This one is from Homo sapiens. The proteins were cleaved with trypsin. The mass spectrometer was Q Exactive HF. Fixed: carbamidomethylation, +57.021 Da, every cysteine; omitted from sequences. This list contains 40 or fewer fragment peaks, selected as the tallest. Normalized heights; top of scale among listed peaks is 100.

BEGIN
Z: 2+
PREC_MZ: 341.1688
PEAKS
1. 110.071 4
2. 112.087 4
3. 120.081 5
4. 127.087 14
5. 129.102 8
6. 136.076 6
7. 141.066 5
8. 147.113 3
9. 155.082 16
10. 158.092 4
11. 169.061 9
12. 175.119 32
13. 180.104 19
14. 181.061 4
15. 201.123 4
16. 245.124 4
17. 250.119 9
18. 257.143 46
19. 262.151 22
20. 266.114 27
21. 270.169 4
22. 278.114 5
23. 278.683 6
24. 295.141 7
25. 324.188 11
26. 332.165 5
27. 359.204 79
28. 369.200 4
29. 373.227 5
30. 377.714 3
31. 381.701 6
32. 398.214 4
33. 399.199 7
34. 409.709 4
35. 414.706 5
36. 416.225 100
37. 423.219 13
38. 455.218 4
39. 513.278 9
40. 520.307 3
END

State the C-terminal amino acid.
The residue is arginine (R).

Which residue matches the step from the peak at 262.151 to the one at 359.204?
Gap 97.053: proline (P), residue mass 97.053.

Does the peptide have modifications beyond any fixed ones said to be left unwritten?
Yes, cyclisation to pyroglutamate on the N-terminus.

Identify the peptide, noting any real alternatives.
[-17.0265]-QGPGPSR - high, 99%

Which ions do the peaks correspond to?
416.225,y4
359.204,y3
257.143,y5++
175.119,y1
266.114,b3
262.151,y2
155.082,int. GP
127.087,int. GP-CO
513.278,y5
169.061,b2
399.199,y4-NH3
332.165,precursor-H2O++
141.066,a2
398.214,y4-H2O
245.124,y2-NH3
112.087,immonium R-NH3
158.092,y1-NH3

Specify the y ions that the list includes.
y1, y2, y3, y4 and y5.

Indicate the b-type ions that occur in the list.
b2 and b3.